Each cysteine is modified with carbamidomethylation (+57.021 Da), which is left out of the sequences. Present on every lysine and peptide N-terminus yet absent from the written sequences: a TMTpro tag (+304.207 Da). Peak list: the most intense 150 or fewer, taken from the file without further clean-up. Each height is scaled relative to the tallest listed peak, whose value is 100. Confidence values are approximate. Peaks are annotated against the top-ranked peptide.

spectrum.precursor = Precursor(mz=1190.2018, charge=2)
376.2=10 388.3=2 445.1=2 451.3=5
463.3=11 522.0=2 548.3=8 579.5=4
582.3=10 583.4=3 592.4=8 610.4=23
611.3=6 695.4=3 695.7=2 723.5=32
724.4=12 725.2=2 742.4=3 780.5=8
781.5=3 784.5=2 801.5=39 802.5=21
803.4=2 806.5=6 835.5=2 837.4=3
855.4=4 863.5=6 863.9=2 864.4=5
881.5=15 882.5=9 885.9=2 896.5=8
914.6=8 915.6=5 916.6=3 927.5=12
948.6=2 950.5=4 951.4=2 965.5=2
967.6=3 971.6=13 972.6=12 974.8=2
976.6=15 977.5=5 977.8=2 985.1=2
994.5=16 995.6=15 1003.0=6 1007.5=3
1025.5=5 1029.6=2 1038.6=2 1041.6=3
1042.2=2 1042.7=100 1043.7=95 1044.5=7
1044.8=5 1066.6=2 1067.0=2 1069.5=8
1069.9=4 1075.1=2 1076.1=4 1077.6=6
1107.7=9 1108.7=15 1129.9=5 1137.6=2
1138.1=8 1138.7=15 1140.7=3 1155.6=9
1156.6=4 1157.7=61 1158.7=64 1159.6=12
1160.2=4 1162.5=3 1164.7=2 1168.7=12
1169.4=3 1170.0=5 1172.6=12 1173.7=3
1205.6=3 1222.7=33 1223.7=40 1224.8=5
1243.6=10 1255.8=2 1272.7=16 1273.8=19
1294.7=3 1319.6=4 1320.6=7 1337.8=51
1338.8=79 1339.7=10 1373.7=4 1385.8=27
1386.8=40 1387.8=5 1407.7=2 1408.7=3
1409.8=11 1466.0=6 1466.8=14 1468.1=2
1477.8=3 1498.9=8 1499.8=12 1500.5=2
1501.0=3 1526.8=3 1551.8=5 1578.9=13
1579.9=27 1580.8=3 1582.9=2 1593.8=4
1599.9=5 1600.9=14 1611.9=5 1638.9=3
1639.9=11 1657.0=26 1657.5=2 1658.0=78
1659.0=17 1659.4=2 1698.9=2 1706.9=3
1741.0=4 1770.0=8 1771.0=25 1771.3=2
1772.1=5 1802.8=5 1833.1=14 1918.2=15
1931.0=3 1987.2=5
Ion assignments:
451.3  y1 +K
548.3  y2 +P
801.5  y4 +PR
914.6  y5 +L
971.6  y6 +G
1042.7  y7 +A
1157.7  y8 +D
1272.7  y9 +D
1385.8  y10 +L
1498.9  y11 +I
1599.9  y12 +T
1657.0  y13 +G
1770.0  y14 +I
376.2  b1 +A
463.3  b2 +S
610.4  b3 +F
723.5  b4 +I
780.5  b5 +G
881.5  b6 +T
994.5  b7 +I
1107.7  b8 +L
1222.7  b9 +D
1337.8  b10 +D
1578.9  b13 +AGL
784.5  y4-NH3
896.5  y5-H2O
1140.7  y8-NH3
1255.8  y9-NH3
1582.9  y12-NH3
1638.9  y13-H2O
1639.9  y13-NH3
1987.2  y16-NH3
592.4  b3-H2O
863.5  b6-H2O
976.6  b7-H2O
1319.6  b10-H2O
1658.0  b14-H2O
582.3  a3
611.3  b3 isotope
724.4  b4 isotope
781.5  b5 isotope
802.5  y4 isotope
882.5  b6 isotope
915.6  y5 isotope
977.5  b7-H2O isotope
1659.0  b14-H2O isotope
Best match: ASFIGTILDDAGLPRPK
P(correct): 99%
PTMs: only the fixed ones; Formula: C96[13C]14H181N23[15N]4O30; Theoretical neutral mass: 2378.3819 Da; Precursor error: +3.0 ppm; Explained intensity: 47%; Bonds covered: 15 of 16; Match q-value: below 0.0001; From protein: Iron(III) dicitrate transport system, periplasmic iron-binding protein FecB (KY5_2361c, A0A291Q6N9); Species: Streptomyces formicae

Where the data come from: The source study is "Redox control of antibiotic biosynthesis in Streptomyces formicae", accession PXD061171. Material from Streptomyces formicae was analysed. Protein cleavage by trypsin. The instrument was Orbitrap Eclipse, and the fragmentation method was CID. Fragments were measured at unit resolution, so match them within 0.5 m/z.